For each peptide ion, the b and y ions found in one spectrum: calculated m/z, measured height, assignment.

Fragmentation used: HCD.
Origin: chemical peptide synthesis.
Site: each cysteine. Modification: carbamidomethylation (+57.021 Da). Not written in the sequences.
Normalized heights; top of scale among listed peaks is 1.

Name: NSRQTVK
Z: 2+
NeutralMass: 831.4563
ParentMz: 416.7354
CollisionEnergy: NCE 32
masses: [147.113,202.082,243.625,246.181,294.148,358.183,359.714,486.242,587.290,631.389,686.358,718.421]
heights: [1.00,0.02,0.05,0.14,0.17,0.09,0.12,0.16,0.90,0.06,0.57,0.08]
ion: ["y1+","b2+","b4++","y2+","b5++","b3+","y6++","b4+","b5+","y5+","b6+","y6+"]

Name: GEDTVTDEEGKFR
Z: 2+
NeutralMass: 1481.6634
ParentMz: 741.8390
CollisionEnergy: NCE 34
masses: [175.119,187.071,302.098,322.187,403.146,440.712,450.282,491.235,502.214,507.304,540.770,591.293,603.262,636.346,648.807,765.389,880.416,981.464,1080.532,1181.580,1296.607]
heights: [0.15,0.46,0.30,0.12,0.41,0.03,0.04,0.12,0.04,0.27,0.06,0.06,0.01,0.16,0.05,0.30,0.29,1.00,0.25,0.08,0.08]
ion: ["y1+","b2+","b3+","y2+","b4+","y7++","y3+","y8++","b5+","y4+","y9++","y10++","b6+","y5+","y11++","y6+","y7+","y8+","y9+","y10+","y11+"]

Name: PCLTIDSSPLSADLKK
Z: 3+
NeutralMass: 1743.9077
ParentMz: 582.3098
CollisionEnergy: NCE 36
masses: [147.113,258.091,275.208,371.175,387.740,388.292,436.266,472.222,479.782,503.319,574.356,585.307,661.388,700.333,774.472,787.365,871.525,874.398,958.557,1045.589,1160.616]
heights: [0.16,0.59,0.27,0.43,0.02,0.28,0.36,0.52,0.02,0.14,0.21,0.20,1.00,0.37,0.52,0.05,0.83,0.06,0.08,0.08,0.06]
ion: ["y1+","b2+","y2+","b3+","y7++","y3+","y8++","b4+","y9++","y4+","y5+","b5+","y6+","b6+","y7+","b7+","y8+","b8+","y9+","y10+","y11+"]

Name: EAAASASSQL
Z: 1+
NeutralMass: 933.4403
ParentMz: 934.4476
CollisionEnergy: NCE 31
masses: [201.087,260.160,272.124,343.161,430.193,501.230,588.262,592.294]
heights: [0.33,0.58,1.00,0.91,0.79,0.63,0.30,0.37]
ion: ["b2+","y2+","b3+","b4+","b5+","b6+","b7+","y6+"]

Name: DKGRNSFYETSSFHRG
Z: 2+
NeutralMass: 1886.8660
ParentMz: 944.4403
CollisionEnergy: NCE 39
masses: [232.140,244.129,369.199,457.252,516.268,603.300,690.332,791.379,886.927,920.422,1083.485,1230.554,1317.586]
heights: [0.15,0.10,0.20,0.18,0.11,0.12,0.15,0.44,1.00,0.23,0.31,0.10,0.13]
ion: ["y2+","b2+","y3+","b4+","y4+","y5+","y6+","y7+","y15++","y8+","y9+","y10+","y11+"]

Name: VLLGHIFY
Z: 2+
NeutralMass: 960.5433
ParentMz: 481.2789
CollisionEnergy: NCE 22
masses: [182.081,213.160,326.244,329.150,375.203,390.742,431.745,520.324,579.293,633.408,636.314,749.398,780.477,862.482]
heights: [0.16,0.50,0.03,0.07,0.04,0.03,0.05,0.02,0.03,0.08,0.16,1.00,0.21,0.19]
ion: ["y1+","b2+","b3+","y2+","y6++","b7++","y7++","b5+","y4+","b6+","y5+","y6+","b7+","y7+"]

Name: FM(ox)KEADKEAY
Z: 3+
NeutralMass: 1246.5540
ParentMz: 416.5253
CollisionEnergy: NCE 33
masses: [182.081,253.118,295.111,423.206,433.707,477.232,498.229,510.256,533.747,550.750,552.249,623.286,625.283,696.320,738.313,825.362]
heights: [1.00,0.18,0.18,0.04,0.03,0.11,0.08,0.18,0.03,0.14,0.08,0.02,0.15,0.13,0.06,0.14]
ion: ["y1+","y2+","b2+","b3+","b7++","y8++","b8++","y4+","b9++","y9++","b4+","b5+","y5+","y6+","b6+","y7+"]

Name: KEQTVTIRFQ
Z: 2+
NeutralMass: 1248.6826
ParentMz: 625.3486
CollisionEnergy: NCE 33
masses: [147.076,258.145,294.145,386.203,400.729,450.246,478.780,487.251,496.780,552.314,561.301,563.330,586.320,664.378,687.367,763.446,864.494,992.552,1121.595]
heights: [0.61,0.27,0.06,0.22,0.04,0.24,0.20,0.10,0.02,0.08,0.02,0.22,0.14,0.90,0.04,0.53,0.78,1.00,0.84]
ion: ["y1+","b2+","y2+","b3+","b7++","y3+","b8++","b4+","y8++","b9++","y9++","y4+","b5+","y5+","b6+","y6+","y7+","y8+","y9+"]

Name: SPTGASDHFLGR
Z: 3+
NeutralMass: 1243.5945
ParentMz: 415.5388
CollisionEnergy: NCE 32
masses: [175.119,185.092,232.140,286.140,315.180,343.161,345.224,372.693,416.209,451.728,480.238,492.293,530.762,535.749,616.257,629.352,744.379,831.411,902.448,959.469,1060.517]
heights: [0.22,0.38,0.34,0.05,0.48,0.01,0.60,0.16,0.48,0.42,0.88,1.00,0.76,0.18,0.03,0.58,0.23,0.37,0.16,0.11,0.04]
ion: ["y1+","b2+","y2+","b3+","y5++","b4+","y3+","y6++","y7++","y8++","y9++","y4+","y10++","b11++","b7+","y5+","y6+","y7+","y8+","y9+","y10+"]

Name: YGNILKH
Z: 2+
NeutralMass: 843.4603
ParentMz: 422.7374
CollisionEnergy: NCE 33
masses: [156.077,221.092,284.172,335.135,341.206,397.256,448.219,510.340,624.383,681.404]
heights: [1.00,0.13,0.13,0.14,0.07,0.11,0.03,0.04,0.04,0.14]
ion: ["y1+","b2+","y2+","b3+","y6++","y3+","b4+","y4+","y5+","y6+"]

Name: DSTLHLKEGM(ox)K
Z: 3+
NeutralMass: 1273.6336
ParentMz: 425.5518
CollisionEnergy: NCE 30
masses: [147.113,203.066,294.148,304.114,304.657,351.170,361.199,429.729,480.212,486.271,536.795,580.311,608.307,667.341,721.391,795.436,858.450]
heights: [0.16,0.26,0.04,0.01,0.06,0.16,0.09,1.00,0.25,0.53,0.74,0.28,0.26,0.03,0.36,0.05,0.15]
ion: ["y1+","b2+","y2+","b3+","y5++","y3+","y6++","y7++","y4+","y8++","y9++","y10++","y5+","b6+","y6+","b7+","y7+"]

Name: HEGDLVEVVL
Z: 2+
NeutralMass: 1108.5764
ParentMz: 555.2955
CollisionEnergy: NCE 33
masses: [132.102,231.170,267.109,326.158,390.680,439.157,552.241,651.310,780.352,879.421,978.489]
heights: [0.08,0.16,0.05,0.05,0.05,0.06,0.22,0.32,1.00,0.47,0.04]
ion: ["y1+","y2+","b2+","b6++","b7++","b4+","b5+","b6+","b7+","b8+","b9+"]